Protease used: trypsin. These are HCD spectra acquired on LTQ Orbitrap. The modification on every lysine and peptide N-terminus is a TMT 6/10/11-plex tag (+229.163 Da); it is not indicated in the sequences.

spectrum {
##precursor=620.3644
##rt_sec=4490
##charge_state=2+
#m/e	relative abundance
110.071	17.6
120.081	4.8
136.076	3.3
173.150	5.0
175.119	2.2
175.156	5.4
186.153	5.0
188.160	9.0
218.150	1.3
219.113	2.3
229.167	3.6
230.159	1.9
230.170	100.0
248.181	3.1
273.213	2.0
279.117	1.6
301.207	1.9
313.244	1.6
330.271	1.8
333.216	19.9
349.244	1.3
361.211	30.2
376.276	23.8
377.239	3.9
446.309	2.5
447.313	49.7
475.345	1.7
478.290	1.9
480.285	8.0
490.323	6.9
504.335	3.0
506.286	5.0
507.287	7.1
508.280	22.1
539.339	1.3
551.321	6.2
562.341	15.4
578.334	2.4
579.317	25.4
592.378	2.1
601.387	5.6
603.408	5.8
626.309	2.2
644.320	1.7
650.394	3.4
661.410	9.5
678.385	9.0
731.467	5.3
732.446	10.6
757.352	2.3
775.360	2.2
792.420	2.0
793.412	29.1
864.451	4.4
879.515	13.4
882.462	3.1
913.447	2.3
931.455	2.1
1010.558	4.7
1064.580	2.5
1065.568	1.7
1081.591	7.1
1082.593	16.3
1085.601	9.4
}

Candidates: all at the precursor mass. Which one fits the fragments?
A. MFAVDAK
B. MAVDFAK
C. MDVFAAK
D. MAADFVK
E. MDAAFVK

MFAVDAK, listed as A. Matched ions (b and y): 12 for A, 6 for B, 7 for C, 5 for D and 5 for E.

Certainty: firm, 99%
Peak annotations: 376.276 is y1, 447.313 is y2, 562.341 is y3, 661.410 is y4, 732.446 is y5, 879.515 is y6, 361.211 is b1, 508.280 is b2, 579.317 is b3, 678.385 is b4, 793.412 is b5, 864.451 is b6, 333.216 is a1, 480.285 is a2, 551.321 is a3, 650.394 is a4, 219.113 is internal FA, 120.081 is F immonium, 230.170 is cleaved tag